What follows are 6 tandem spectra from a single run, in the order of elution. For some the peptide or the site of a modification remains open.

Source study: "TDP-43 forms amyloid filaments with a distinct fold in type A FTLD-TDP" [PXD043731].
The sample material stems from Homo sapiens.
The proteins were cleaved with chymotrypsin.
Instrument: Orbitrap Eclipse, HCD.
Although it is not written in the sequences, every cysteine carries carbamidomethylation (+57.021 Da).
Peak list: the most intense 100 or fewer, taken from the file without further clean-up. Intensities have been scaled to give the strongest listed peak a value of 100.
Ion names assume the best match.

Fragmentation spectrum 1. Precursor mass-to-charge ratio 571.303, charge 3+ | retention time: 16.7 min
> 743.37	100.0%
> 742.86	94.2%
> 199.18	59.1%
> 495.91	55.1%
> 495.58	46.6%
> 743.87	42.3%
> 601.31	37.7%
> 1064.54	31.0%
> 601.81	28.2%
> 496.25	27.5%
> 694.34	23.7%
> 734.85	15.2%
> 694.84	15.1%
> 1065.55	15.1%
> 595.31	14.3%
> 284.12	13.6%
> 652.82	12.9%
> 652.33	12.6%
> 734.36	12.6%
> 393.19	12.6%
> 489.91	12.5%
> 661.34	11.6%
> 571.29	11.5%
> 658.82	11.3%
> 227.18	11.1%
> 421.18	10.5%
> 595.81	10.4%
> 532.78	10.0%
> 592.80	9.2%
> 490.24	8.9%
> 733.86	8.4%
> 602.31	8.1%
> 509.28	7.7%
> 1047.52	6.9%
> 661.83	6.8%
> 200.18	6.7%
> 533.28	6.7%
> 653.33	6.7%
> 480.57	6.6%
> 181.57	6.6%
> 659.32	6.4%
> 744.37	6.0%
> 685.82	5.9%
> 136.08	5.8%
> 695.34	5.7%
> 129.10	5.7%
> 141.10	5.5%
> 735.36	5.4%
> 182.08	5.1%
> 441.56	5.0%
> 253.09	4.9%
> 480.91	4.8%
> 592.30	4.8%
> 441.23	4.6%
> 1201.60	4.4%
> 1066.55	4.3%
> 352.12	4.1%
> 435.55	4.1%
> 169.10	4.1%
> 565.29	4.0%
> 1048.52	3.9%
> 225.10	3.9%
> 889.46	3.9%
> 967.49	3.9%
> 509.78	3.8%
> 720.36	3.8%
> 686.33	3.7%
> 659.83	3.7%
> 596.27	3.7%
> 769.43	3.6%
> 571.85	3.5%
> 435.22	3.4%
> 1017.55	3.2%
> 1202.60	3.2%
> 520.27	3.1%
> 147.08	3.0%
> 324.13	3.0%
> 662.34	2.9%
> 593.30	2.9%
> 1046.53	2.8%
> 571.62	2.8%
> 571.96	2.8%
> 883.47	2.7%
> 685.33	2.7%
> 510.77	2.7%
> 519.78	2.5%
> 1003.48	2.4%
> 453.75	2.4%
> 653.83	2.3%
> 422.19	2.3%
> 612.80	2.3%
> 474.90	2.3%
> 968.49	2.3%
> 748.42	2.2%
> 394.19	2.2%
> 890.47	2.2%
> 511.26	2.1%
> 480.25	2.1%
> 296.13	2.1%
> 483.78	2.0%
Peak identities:
  182.08 y1
  596.27 y5
  967.49 y8
  1064.54 y9
  532.78 y9^2
  1201.60 y10
  601.31 y10^2
  658.82 y11^2
  694.34 y12^2
  742.86 y13^2
  495.58 y13^3
  227.18 b2
  1046.53 y9-18
  1047.52 y9-17
  592.30 y10-18^2
  592.80 y10-17^2
  685.82 y12-17^2
  733.86 y13-18^2
  199.18 a2
  565.29 prec-17^3
  141.10 internal-PA-28
  169.10 internal-PA
  225.10 internal-DH-28
  253.09 internal-DH
  284.12 internal-PAD
  324.13 internal-ADH
  421.18 internal-PADH
  136.08 immonium Y
  200.18 a2 isotope
  495.91 y13^3 isotope
  496.25 y13^3 2nd isotope
  533.28 y9^2 isotope
  593.30 y10-17^2 isotope
  601.81 y10^2 isotope
  602.31 y10^2 2nd isotope
  659.32 y11^2 isotope
  686.33 y12-17^2 isotope
  694.84 y12^2 isotope
  695.34 y12^2 2nd isotope
  734.36 y13-18^2 isotope
  743.37 y13^2 isotope
  743.87 y13^2 2nd isotope
  744.37 y13^2 3rd isotope
  1048.52 y9-17 isotope
  1065.55 y9 isotope
  1066.55 y9 2nd isotope
  1202.60 y10 isotope
Peptide call: LIPADHPSRKKGDNY as its M+1 isotope
Certainty: 99%
Mods: none
Bonds covered: 8 of 14

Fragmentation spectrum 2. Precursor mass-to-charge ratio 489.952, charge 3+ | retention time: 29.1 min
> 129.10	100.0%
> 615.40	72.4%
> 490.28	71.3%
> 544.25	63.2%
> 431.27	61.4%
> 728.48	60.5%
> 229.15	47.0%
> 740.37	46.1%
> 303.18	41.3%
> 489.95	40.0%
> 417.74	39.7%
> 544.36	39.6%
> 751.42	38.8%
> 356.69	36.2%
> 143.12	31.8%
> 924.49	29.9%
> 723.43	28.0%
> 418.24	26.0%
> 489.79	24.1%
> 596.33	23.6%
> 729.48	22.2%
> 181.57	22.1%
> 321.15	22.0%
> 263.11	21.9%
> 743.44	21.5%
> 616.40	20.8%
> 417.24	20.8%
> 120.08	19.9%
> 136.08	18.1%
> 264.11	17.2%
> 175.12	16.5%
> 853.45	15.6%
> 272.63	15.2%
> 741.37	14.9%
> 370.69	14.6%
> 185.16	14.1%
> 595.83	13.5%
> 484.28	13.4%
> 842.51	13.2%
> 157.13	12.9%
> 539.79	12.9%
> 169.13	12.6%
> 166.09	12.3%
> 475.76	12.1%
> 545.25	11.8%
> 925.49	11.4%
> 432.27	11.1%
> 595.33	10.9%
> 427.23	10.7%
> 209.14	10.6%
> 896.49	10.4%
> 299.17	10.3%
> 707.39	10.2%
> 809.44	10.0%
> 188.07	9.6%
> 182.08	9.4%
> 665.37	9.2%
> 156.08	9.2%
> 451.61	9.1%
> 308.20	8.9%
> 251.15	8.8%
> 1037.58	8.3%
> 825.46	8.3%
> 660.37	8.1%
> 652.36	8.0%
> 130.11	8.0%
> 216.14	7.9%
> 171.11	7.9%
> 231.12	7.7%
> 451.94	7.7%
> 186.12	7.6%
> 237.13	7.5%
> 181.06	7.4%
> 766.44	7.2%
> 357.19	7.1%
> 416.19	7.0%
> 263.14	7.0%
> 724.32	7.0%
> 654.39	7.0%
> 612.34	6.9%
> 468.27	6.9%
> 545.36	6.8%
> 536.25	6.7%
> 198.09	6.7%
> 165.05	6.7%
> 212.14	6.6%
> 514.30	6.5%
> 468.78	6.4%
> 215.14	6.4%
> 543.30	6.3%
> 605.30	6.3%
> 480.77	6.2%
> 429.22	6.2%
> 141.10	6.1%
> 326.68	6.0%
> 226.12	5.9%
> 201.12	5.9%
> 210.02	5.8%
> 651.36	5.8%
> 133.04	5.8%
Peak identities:
  175.12 y1
  303.18 y3
  431.27 y4
  216.14 y4^2
  544.36 y5
  615.40 y6
  308.20 y6^2
  728.48 y7
  451.61 y13^3
  416.19 b4
  544.25 b5
  272.63 b5^2
  321.15 b6^2
  740.37 b7
  370.69 b7^2
  853.45 b8
  427.23 b8^2
  924.49 b9
  1037.58 b10
  825.46 a8
  896.49 a9
  489.95 prec^3
  429.22 internal-GSRQ
  432.27 y4 isotope
  451.94 y13^3 isotope
  545.25 b5 isotope
  545.36 y5 isotope
  616.40 y6 isotope
  729.48 y7 isotope
  741.37 b7 isotope
  925.49 b9 isotope
Peptide call: DGSRQPVLAIKGAR
Certainty: 99%
Mods: none
Bonds covered: 10 of 13

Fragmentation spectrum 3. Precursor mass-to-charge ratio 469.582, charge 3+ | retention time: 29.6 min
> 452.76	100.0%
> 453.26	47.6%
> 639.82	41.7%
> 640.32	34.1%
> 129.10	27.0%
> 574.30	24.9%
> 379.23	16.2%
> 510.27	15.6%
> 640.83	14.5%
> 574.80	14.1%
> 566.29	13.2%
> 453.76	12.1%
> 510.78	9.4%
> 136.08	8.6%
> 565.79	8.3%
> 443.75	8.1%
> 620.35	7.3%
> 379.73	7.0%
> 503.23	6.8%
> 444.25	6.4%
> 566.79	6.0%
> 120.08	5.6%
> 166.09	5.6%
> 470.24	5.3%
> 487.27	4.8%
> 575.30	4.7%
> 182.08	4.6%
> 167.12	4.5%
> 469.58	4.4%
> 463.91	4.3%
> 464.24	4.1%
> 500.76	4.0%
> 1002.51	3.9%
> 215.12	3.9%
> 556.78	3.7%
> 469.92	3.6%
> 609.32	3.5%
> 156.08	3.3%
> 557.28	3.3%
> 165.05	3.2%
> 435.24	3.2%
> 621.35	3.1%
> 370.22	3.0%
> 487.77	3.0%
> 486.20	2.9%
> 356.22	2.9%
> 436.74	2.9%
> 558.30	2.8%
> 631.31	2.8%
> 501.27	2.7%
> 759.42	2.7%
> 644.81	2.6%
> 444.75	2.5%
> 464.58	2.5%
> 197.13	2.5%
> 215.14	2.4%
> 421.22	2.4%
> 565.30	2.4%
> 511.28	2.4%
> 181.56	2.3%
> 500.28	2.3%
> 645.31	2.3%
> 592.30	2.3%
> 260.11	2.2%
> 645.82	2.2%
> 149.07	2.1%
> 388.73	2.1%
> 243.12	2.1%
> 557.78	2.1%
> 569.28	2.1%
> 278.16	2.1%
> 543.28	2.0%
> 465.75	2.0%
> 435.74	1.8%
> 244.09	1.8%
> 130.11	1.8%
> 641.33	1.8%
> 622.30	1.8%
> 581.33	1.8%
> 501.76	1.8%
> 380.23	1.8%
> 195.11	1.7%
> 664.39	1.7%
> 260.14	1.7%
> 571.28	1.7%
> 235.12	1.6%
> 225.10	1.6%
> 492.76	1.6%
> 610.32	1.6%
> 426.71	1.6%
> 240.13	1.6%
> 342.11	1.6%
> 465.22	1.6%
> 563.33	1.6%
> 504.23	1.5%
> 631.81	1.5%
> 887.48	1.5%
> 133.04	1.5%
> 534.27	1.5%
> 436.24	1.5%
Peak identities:
  166.09 y1
  563.33 y5
  620.35 y6
  388.73 y7^2
  452.76 y8^2
  510.27 y9^2
  574.30 y10^2
  639.82 y11^2
  260.14 b2
  503.23 b4
  759.42 y7-17
  887.48 y8-17
  444.25 y8-17^2
  1002.51 y9-17
  565.79 y10-17^2
  631.31 y11-17^2
  243.12 b2-17
  486.20 b4-17
  463.91 prec-17^3
  469.58 prec^3
  244.09 internal-QN[Deamidated]
  260.11 internal-MQ
  120.08 immonium F
  444.75 y8-17^2 isotope
  453.26 y8^2 isotope
  453.76 y8^2 2nd isotope
  464.24 prec-17^3 isotope
  464.58 prec-17^3 2nd isotope
  469.92 prec^3 isotope
  504.23 b4 isotope
  510.78 y9^2 isotope
  511.28 y9^2 2nd isotope
  574.80 y10^2 isotope
  575.30 y10^2 2nd isotope
  621.35 y6 isotope
  631.81 y11-17^2 isotope
  640.32 y11^2 isotope
  640.83 y11^2 2nd isotope
  641.33 y11^2 3rd isotope
Peptide call: KMQN[Deamidated]QRGGRALF
Certainty: 99%
Mods: deamidation on N4
Bonds covered: 8 of 11

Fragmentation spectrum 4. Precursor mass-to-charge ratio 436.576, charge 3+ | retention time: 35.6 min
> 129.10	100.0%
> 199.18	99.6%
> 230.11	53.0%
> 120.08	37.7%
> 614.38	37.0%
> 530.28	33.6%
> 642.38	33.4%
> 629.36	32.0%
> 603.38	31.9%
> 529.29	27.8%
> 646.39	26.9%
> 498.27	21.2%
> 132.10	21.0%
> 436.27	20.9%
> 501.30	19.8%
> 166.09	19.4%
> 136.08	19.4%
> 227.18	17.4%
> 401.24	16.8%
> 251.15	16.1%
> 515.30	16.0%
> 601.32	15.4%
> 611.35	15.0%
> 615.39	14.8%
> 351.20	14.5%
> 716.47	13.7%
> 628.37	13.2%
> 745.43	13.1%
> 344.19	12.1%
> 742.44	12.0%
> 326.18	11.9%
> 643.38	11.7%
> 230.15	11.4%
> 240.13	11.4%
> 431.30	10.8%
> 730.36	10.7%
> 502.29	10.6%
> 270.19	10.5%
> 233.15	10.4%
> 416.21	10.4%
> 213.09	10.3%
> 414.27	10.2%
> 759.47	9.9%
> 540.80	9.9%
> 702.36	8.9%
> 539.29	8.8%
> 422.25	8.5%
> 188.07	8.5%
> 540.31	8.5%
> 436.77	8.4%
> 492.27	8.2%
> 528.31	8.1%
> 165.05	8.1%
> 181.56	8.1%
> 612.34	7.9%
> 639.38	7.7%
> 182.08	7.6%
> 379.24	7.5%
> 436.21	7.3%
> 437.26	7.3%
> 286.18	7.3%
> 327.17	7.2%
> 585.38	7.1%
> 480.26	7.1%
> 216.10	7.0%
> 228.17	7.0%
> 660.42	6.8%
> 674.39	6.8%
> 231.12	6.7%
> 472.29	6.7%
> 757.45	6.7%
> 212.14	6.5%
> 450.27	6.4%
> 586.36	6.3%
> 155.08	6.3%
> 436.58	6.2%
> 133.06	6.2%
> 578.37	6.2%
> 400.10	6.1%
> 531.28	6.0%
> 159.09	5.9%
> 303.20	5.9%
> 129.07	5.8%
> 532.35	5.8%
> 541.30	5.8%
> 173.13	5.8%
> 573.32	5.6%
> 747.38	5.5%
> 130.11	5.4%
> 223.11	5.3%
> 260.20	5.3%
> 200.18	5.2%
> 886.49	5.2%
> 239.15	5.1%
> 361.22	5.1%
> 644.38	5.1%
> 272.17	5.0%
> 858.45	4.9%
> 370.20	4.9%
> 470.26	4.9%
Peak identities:
  166.09 y1
  223.11 y2
  351.20 y3
  450.27 y4
  578.37 y5
  270.19 b2
  401.24 b3
  530.28 b4
  601.32 b5
  730.36 b6
  858.45 b7
  470.26 b8-18^2
  573.32 a5
  702.36 a6
  436.58 prec^3
  120.08 immonium F
  531.28 b4 isotope
Peptide call: RLMEAEKVKGF
Certainty: 90%
Mods: none
Bonds covered: 9 of 10

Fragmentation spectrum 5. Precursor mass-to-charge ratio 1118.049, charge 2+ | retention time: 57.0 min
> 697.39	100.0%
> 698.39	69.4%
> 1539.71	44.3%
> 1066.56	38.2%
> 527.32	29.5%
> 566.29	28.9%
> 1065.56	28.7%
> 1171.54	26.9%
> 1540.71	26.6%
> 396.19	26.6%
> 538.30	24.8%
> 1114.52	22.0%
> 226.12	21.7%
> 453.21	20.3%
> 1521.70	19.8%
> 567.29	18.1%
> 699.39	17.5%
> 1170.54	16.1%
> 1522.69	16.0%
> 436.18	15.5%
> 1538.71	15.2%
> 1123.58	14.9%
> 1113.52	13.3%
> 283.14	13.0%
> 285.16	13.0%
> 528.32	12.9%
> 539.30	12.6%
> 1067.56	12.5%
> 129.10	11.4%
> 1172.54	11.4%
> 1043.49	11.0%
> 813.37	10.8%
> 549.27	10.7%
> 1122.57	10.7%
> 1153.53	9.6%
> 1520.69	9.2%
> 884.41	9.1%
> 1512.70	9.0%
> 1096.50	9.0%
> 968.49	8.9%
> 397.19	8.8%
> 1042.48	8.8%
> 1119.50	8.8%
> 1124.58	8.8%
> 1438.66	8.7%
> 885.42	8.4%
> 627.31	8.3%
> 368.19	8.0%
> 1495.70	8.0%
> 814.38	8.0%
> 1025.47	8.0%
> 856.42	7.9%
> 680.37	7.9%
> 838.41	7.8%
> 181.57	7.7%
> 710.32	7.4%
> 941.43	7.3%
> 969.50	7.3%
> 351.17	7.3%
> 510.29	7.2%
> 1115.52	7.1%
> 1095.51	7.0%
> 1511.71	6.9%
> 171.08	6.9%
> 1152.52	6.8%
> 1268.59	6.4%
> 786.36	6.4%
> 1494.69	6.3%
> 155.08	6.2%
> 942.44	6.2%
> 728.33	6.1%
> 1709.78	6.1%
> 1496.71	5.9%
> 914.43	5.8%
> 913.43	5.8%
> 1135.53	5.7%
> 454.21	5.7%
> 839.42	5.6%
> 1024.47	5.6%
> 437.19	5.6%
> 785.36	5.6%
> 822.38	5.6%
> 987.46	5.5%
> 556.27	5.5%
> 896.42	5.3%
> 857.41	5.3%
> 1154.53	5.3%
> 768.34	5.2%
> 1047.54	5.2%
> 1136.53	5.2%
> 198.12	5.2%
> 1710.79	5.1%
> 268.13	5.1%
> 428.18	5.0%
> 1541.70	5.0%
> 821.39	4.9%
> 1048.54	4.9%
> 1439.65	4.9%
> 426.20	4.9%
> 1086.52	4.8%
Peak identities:
  527.32 y5
  697.39 y7
  1065.56 y11
  1122.57 y12
  627.31 b7
  813.37 b9
  884.41 b10
  941.43 b11
  1042.48 b12
  1113.52 b13
  1170.54 b14
  1538.71 b18
  510.29 y5-17
  1047.54 y11-18
  368.19 b4-18
  426.20 b5-17
  1024.47 b12-18
  1095.51 b13-18
  1152.52 b14-18
  1520.69 b18-18
  1043.49 b24-18^2
  856.42 a10
  913.43 a11
  155.08 internal-GP
  171.08 internal-P[Oxidation]G
  198.12 internal-PQ-28
  226.12 internal-PQ
  268.13 internal-GPP[Oxidation]
  283.14 internal-GPQ
  396.19 internal-P[Oxidation]GPQ
  453.21 internal-P[Oxidation]GPQG
  566.29 internal-P[Oxidation]GPQGL
  397.19 internal-P[Oxidation]GPQ isotope
  528.32 y5 isotope
  567.29 internal-P[Oxidation]GPQGL isotope
  698.39 y7 isotope
  699.39 y7 2nd isotope
  814.38 b9 isotope
  857.41 a10 isotope
  885.42 b10 isotope
  914.43 a11 isotope
  942.44 b11 isotope
  1048.54 y11-18 isotope
  1066.56 y11 isotope
  1067.56 y11 2nd isotope
  1123.58 y12 isotope
  1124.58 y12 2nd isotope
  1153.53 b14-18 isotope
  1154.53 b14-18 2nd isotope
Peptide call: AGEKGPSGEAGTAGPP[Oxidation]GTP[Oxidation]GPQGLL
Certainty: 70%

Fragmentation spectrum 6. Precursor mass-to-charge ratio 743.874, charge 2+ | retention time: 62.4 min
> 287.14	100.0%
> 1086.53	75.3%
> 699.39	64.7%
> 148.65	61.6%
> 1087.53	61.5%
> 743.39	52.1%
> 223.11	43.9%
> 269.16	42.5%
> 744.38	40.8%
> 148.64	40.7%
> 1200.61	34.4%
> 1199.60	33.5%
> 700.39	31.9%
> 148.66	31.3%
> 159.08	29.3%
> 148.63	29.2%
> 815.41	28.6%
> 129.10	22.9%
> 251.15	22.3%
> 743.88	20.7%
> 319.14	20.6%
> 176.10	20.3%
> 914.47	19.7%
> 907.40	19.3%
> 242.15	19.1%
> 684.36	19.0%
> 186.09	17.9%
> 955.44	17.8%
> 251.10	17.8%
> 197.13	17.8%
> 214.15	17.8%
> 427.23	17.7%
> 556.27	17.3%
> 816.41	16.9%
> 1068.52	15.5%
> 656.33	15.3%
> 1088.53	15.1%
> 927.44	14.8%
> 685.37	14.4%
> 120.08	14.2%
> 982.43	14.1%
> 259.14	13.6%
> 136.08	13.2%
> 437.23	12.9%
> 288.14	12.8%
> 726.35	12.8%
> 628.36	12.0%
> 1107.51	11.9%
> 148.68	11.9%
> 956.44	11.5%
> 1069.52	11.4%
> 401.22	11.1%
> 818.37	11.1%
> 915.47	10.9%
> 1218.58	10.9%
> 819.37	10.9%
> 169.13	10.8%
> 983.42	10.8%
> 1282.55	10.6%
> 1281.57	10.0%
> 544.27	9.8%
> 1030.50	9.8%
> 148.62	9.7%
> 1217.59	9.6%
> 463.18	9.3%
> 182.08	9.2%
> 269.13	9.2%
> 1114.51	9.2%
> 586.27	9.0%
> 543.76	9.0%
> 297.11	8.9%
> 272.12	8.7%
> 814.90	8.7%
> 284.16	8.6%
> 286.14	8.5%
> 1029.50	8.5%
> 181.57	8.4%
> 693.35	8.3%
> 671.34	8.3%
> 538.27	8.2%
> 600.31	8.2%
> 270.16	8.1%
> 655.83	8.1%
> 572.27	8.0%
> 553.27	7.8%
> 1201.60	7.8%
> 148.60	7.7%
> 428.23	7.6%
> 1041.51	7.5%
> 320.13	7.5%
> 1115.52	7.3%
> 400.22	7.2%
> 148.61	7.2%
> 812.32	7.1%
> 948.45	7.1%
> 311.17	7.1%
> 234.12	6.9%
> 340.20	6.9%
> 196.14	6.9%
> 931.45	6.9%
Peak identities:
  269.16 y2
  340.20 y3
  427.23 y4
  556.27 y5
  684.36 y6
  815.41 y7
  914.47 y8
  1029.50 y9
  1086.53 y10
  543.76 y10^2
  1199.60 y11
  600.31 y11^2
  159.08 b2
  287.14 b3
  400.22 b4
  572.27 b6
  671.34 b7
  1217.59 b12
  251.15 y2-18
  538.27 y5-18
  1068.52 y10-18
  655.83 y12-17^2
  269.13 b3-18
  1041.51 b10-18
  259.14 a3
  272.12 internal-GDV
  286.14 internal-LGD
  270.16 y2 isotope
  288.14 b3 isotope
  428.23 y4 isotope
  656.33 y12-17^2 isotope
  816.41 y7 isotope
  915.47 y8 isotope
  1030.50 y9 isotope
  1069.52 y10-18 isotope
  1087.53 y10 isotope
  1088.53 y10 2nd isotope
  1200.61 y11 isotope
Peptide call: TGQLGDVMKESAHL as its M+1 isotope
Certainty: 99%
Mods: none
Bonds covered: 11 of 13